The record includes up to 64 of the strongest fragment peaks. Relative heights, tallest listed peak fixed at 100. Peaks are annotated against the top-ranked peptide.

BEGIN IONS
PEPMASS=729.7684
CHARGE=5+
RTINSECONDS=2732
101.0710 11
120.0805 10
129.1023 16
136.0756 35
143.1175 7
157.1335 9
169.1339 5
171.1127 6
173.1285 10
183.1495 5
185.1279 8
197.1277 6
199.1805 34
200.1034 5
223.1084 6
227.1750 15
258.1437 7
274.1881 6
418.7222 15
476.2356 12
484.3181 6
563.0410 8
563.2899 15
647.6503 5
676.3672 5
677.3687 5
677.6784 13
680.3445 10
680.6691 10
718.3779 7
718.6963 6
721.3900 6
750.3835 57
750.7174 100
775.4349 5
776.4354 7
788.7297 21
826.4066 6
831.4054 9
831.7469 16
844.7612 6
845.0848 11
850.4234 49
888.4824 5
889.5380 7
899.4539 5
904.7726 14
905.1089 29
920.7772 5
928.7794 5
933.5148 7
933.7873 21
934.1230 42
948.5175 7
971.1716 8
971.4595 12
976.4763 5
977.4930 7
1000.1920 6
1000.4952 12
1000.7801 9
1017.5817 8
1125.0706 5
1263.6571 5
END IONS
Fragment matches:
| m/z | ion |
|---|---|
| 418.7222 | y7^2+ |
| 476.2356 | y8^2+ +D |
| 680.3445 | y17^3+ |
| 1125.0706 | y19^2+ +PL |
| 750.3835 | y19^3+ |
| 788.7297 | y20^3+ +D |
| 831.4054 | y21^3+ +Q |
| 850.4234 | y22^3+ +G |
| 904.7726 | y23^3+ +Y |
| 933.7873 | y24^3+ +S |
| 976.4763 | y25^3+ +Q |
| 227.1750 | b2 +LI |
| 484.3181 | b5 +TGV |
| 933.5148 | b9 |
| 1263.6571 | b12-18 |
| 199.1805 | a2 |
| 258.1437 | internal TGV |
| 101.0710 | immonium Q |
| 120.0805 | immonium F |
| 136.0756 | immonium Y |
| 750.7174 | y19^3+ isotope |
| 831.7469 | y21^3+ isotope |
| 905.1089 | y23^3+ isotope |
| 934.1230 | y24^3+ isotope |
Top hit: LITGVYAQSYGQDPLVEEVRKMTDDFAERTGR
How sure: highly likely
Mods: none
Formula: C158H250N44O53S
Precursor mass error: +3.2 ppm
Share of listed intensity explained: 64%
Source protein: methylmalonyl-CoA mutase (Amuc_1983, B2UNS8)
Organism: Akkermansia muciniphila
Observed mass: 3643.806 Da
Order taken from the database: T3-V5, Y6-A7, P14-L15, V16-D24, F26-R32

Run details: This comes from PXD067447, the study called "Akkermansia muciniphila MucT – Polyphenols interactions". The sample was sourced from Akkermansia muciniphila ATCC BAA-835. The sample: strain: MucT (ATCC BAA-835); material: cells; medium: basal medium; treatment: vehicle control; time: 21 h. Enzyme: trypsin. Mass spectrometer Orbitrap Exploris 480, fragmentation HCD.